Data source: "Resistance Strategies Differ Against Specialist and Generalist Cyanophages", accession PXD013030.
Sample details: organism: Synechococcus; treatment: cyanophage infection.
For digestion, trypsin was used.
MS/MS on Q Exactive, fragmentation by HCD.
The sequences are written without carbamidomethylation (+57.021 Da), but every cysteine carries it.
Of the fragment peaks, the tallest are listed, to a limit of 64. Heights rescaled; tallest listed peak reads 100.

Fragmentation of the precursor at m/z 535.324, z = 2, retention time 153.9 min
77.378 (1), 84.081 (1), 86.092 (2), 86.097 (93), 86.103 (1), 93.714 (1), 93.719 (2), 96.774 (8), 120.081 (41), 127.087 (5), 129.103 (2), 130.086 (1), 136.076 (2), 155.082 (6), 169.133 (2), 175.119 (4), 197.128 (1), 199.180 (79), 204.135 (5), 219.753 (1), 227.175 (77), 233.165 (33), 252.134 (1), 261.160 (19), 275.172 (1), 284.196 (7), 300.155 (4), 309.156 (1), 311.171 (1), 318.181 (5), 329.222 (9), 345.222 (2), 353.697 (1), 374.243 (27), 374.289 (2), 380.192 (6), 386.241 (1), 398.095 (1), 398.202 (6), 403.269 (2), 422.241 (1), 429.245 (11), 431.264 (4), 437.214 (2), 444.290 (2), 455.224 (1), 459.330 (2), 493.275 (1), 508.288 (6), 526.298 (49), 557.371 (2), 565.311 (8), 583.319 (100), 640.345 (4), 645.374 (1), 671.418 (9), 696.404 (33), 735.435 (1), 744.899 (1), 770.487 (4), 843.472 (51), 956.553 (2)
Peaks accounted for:
84.081,K-17 immonium
86.097,L/I immonium
120.081,F immonium
127.087,internal-GP-28
129.103,y1-18
130.086,y1-17
155.082,internal-GP
199.180,a2
204.135,y2
227.175,b2
233.165,internal-LF-28
252.134,internal-GPP
261.160,internal-LF
275.172,y3
309.156,internal-GPPG
318.181,internal-FLG
374.243,b3
380.192,internal-PPGAG
422.241,y9^2
429.245,y5
431.264,internal-LFLG
526.298,y6
583.319,y7
696.404,y8
843.472,y9
956.553,y10
ID: LLFLGPPGAGK
Chance of being right: 65%
Other possibilities: LLFIGPPGAGK (30%)
I/L variants: identical fragment masses.